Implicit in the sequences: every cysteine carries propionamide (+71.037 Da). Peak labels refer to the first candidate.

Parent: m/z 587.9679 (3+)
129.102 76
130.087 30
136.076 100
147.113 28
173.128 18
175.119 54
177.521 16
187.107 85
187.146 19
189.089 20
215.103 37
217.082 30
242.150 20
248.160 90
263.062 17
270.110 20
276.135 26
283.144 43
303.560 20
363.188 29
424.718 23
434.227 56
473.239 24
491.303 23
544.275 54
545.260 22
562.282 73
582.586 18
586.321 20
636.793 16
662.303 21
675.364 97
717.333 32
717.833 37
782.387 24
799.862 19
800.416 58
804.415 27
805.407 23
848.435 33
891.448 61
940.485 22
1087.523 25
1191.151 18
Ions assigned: 675.364 y6; 248.160 y2; 187.107 a2; 129.102 y1-H2O; 562.282 y5; 891.448 y8; 800.416 b8; 434.227 y4; 544.275 b11^2; 215.103 b2; 217.082 int. ES; 130.087 y1-NH3; 363.188 y3; 147.113 y1; 804.415 y7; 1087.523 b11; 940.485 b10-H2O; 545.260 y5-NH3; 189.089 int. ES-CO; 242.150 int. IQ
Possible identities: {"DVLKGESAASEIQADTK": "confident"}
Modifications: none
Formula: C73H124N20O30
Calculated monoisotopic mass: 1760.8792 Da
Error: +1.5 ppm
Intensity explained: 59%
Bond coverage: 10 of 16
From protein: Retinol dehydrogenase 12 (RDH12, P59837)
Species: Bos taurus
Stretches of unproven order: D1-V2, L3-A8

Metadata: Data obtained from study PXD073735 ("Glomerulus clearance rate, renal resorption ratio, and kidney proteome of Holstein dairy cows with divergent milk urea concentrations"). Sample species: Bos taurus. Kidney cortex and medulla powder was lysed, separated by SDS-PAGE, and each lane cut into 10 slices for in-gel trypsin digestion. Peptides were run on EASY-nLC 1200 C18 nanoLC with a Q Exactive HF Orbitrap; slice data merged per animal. Experimental condition: strain: German Holstein; material: kidney cortex and medulla; medium: total mixed ration, 15% crude protein. The enzyme used for digestion was trypsin. MS instrument: Q Exactive HF.